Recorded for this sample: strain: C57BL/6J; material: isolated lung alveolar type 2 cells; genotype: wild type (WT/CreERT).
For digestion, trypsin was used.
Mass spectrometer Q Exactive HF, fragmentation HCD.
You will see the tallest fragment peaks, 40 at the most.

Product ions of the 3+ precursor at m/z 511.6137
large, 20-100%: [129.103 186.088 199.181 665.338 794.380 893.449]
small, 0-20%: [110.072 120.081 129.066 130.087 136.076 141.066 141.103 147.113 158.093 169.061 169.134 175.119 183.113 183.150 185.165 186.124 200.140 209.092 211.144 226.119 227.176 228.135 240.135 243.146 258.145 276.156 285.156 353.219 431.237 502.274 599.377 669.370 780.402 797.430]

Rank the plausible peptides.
{"ANVLNKVEYAQQR": "confident, 99%"}

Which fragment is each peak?
ion	m/z
y1	175.119
y3	431.237
y4	502.274
y5	665.338
y6	794.380
y7	893.449
b2	186.088
b3	285.156
b2-17	169.061
a2	158.093
imm. Y	136.076